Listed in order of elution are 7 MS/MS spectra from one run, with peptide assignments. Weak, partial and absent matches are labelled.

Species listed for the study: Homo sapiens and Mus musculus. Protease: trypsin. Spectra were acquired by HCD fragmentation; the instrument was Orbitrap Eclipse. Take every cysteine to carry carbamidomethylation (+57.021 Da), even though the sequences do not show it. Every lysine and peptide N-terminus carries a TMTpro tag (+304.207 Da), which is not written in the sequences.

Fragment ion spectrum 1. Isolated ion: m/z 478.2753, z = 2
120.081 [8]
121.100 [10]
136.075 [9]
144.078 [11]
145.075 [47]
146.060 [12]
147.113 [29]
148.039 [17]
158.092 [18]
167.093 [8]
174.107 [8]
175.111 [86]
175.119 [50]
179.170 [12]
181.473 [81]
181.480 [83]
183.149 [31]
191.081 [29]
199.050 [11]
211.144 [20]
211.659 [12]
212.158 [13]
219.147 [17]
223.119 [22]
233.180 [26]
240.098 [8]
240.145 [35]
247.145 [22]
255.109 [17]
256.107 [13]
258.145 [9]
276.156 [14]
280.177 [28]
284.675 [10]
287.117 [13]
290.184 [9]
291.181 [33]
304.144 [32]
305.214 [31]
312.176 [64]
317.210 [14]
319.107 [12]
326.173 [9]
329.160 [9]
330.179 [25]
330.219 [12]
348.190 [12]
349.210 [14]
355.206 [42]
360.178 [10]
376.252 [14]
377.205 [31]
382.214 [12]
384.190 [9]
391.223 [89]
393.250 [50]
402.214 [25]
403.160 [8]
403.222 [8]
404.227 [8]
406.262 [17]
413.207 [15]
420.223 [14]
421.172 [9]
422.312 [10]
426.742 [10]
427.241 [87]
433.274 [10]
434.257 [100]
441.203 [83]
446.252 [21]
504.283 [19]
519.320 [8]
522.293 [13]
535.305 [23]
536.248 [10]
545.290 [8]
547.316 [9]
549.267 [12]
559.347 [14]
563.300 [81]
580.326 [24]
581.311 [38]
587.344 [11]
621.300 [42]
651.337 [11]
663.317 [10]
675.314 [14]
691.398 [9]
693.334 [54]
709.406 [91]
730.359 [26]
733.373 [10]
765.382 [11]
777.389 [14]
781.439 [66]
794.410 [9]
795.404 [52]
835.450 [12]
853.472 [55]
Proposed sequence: no reliable match

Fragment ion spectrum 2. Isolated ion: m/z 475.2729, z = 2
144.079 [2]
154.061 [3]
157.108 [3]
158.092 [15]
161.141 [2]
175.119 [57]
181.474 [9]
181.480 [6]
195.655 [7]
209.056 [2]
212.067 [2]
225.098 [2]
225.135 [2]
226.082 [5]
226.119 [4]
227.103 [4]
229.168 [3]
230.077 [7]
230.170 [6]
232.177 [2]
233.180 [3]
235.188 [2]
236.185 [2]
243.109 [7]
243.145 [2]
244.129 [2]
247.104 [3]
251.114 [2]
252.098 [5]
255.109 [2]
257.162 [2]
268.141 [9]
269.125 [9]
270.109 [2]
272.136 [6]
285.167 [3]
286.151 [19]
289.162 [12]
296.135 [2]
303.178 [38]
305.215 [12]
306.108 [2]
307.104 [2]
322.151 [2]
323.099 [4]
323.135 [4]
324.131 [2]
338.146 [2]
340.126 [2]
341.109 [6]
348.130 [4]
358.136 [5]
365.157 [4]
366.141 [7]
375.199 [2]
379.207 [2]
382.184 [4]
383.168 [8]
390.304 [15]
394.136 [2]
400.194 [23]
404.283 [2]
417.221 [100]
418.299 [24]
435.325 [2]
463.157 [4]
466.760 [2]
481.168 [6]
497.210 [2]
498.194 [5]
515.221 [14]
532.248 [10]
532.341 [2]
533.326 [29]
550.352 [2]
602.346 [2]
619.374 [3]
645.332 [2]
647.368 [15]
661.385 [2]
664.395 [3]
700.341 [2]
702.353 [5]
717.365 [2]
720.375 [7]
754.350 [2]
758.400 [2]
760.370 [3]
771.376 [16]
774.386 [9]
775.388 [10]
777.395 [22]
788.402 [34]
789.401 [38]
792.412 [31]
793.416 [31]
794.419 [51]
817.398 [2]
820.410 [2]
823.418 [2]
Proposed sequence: unknown

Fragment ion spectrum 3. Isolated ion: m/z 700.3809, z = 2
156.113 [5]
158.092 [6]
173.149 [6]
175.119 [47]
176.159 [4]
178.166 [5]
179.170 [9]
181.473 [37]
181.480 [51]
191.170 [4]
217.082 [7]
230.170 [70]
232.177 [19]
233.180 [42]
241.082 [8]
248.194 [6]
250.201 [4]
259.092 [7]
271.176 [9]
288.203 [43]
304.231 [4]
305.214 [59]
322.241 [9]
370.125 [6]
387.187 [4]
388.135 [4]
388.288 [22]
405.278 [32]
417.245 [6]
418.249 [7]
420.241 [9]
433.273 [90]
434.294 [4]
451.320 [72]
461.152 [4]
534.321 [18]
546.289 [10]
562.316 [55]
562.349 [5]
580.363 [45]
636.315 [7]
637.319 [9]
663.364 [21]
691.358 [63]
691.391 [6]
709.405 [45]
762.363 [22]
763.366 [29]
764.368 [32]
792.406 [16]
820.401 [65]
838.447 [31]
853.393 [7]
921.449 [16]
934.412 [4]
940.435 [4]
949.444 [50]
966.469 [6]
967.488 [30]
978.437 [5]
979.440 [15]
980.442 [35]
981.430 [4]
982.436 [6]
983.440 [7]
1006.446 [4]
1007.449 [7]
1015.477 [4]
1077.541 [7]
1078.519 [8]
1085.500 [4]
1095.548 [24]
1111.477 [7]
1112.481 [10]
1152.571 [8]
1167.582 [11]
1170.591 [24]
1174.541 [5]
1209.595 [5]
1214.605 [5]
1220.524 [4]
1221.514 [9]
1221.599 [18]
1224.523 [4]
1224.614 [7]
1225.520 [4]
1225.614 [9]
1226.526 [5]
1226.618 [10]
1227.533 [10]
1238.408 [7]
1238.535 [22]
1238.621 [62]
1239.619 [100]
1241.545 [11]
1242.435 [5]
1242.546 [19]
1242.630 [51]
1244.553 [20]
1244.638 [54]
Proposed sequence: GAEEEEK
Chance of being right: 70%
Annotated peaks: 305.214 tag ion, 370.125 EEE-H2O internal, 388.135 EEE internal, 405.278 a2, 433.273 b2, 434.294 y1-NH3, 451.320 y1, 534.321 a3, 562.316 b3, 562.349 y2-H2O, 580.363 y2, 663.364 a4, 691.358 b4, 691.391 y3-H2O, 709.405 y3, 792.406 a5, 820.401 b5, 838.447 y4, 921.449 a6, 949.444 b6, 967.488 y5
Likely interfering peptide: DTDSEEEIR/2 at m/z 699.34, with 175.119 y1, 288.203 y2, 417.245 y3, 546.289 y4, 636.315 b3, 762.363 y6, 978.437 y8, 981.430 b6

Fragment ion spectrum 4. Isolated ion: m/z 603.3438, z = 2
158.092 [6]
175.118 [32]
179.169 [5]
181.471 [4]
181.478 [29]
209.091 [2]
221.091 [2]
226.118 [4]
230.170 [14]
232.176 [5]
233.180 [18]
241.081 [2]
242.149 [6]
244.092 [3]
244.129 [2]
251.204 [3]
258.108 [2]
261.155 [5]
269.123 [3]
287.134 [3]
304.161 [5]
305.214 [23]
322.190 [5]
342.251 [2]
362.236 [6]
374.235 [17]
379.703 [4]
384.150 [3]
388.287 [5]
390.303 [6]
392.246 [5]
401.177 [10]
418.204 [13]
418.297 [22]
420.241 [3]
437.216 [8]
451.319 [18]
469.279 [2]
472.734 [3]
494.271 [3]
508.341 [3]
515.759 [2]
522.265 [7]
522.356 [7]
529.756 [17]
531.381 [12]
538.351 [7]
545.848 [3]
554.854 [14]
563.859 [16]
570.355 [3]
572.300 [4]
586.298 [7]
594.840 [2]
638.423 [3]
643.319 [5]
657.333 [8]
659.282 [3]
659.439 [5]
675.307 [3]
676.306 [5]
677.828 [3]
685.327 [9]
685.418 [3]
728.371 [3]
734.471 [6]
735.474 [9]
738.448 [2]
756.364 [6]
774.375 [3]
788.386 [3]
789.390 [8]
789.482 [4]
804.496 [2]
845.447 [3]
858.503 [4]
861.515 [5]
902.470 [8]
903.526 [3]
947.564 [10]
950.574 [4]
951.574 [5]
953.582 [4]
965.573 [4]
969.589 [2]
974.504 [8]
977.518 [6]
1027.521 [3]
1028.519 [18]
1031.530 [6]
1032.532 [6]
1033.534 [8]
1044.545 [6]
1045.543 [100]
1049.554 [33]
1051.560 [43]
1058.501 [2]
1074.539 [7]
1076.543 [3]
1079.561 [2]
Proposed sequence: IIQENER
Chance of being right: 65%
Annotated peaks: 158.092 y1-NH3, 175.118 y1, 287.134 y2-NH3, 304.161 y2, 305.214 tag ion, 390.303 a1, 401.177 y3-NH3, 418.204 y3, 418.297 b1, 531.381 b2, 659.439 b3, 675.307 y5, 788.386 y6

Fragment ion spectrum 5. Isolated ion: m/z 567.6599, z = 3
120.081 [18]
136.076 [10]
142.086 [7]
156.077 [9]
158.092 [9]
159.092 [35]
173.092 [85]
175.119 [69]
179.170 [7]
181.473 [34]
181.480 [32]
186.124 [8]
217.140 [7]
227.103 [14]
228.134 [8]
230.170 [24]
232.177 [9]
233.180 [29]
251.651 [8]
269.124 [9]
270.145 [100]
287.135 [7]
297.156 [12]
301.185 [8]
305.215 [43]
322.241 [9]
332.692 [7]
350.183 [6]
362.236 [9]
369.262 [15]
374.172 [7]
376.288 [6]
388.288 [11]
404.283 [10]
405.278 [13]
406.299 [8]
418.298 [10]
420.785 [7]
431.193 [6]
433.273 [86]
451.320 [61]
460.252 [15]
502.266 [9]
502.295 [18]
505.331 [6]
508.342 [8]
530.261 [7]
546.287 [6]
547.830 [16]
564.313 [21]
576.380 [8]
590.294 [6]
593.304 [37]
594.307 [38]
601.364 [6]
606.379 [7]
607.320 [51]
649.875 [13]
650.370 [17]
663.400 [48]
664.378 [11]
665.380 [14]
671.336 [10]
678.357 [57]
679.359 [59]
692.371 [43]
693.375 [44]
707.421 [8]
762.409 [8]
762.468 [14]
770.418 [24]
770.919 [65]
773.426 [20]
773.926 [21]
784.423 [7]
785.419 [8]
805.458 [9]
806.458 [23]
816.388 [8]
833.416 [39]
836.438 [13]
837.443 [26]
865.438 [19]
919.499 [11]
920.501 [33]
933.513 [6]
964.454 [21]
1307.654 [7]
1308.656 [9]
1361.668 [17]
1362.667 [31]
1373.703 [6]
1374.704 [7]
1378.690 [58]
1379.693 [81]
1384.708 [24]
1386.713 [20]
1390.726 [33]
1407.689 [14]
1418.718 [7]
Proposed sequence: KMPEFGVER
Chance of being right: 90%
Chemical formula: C64[13C]14H127N15[15N]4O20S
Backbone bonds with an ion: 6 of 8
Source protein: Evolutionarily conserved signaling intermediate in Toll pathway, mitochondrial (Ecsit, Q9QZH6)
Location: 116-124
Order not fixed by the main ion series: P3-E4, V7-E8
Annotated peaks: 120.081 imm(F), 158.092 y1-NH3, 175.119 y1, 287.135 y2-NH3, 305.215 tag ion, 369.262 b1++, 460.252 y4, 547.830 b4++, 590.294 y5-NH3, 607.320 y5, 649.875 b6++, 816.388 y7-NH3, 833.416 y7, 964.454 y8

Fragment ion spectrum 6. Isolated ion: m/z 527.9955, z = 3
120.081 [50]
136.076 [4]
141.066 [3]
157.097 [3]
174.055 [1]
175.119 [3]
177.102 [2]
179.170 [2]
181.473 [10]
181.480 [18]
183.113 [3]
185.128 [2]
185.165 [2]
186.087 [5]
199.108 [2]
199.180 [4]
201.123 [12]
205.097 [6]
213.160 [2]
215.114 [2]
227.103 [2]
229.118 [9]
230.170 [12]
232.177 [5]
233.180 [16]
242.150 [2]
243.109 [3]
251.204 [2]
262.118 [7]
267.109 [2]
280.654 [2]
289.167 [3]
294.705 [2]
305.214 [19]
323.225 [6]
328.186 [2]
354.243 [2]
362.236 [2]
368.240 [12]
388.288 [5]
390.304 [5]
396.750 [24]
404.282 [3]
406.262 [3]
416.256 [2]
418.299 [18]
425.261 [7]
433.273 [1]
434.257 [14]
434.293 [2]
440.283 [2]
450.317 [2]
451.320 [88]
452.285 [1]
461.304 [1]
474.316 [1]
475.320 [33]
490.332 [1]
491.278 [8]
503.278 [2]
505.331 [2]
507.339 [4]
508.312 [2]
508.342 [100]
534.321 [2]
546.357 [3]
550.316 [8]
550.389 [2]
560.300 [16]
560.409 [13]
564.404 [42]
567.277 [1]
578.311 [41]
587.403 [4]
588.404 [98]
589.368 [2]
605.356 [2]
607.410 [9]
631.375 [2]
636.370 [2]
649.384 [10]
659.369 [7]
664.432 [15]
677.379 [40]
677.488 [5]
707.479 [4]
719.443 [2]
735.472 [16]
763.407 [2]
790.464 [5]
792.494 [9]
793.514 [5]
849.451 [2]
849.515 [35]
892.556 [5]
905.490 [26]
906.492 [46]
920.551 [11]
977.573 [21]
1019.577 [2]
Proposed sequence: EGSVLDILK
Chance of being right: 98%
Chemical formula: C59[13C]14H126N12[15N]4O21
Backbone bonds with an ion: 8 of 8
Order not fixed by the main ion series: none
Annotated peaks: 305.214 tag ion, 328.186 VLD internal, 406.262 a1, 434.257 b1, 434.293 y1-NH3, 451.320 y1, 491.278 b2, 546.357 y7++, 550.316 a3, 560.300 b3-H2O, 564.404 y2, 578.311 b3, 649.384 a4, 659.369 b4-H2O, 677.379 b4, 677.488 y3, 790.464 b5, 905.490 b6

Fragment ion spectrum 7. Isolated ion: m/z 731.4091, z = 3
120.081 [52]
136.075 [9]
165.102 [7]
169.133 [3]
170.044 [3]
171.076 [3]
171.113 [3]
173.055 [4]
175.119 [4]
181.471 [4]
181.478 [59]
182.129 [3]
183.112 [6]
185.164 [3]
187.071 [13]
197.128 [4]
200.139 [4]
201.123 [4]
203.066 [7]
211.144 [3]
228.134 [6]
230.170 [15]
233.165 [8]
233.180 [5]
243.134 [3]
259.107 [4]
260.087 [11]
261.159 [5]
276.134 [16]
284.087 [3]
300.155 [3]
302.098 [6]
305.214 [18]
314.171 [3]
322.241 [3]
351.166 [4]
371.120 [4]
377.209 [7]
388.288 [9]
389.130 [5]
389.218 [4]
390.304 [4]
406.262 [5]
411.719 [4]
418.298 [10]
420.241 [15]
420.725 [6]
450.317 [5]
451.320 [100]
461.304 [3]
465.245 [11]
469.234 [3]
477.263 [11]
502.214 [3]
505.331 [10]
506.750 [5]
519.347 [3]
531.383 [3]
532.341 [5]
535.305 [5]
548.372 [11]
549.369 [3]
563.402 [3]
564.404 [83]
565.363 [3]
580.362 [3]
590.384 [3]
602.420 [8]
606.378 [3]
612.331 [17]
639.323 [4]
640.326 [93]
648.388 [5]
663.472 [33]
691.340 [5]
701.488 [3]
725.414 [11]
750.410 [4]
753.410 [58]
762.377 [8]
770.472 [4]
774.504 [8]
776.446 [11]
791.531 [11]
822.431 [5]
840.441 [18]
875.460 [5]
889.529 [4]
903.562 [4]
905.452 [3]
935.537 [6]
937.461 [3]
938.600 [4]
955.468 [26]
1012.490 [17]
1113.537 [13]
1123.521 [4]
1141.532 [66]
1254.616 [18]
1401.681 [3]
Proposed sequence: unassigned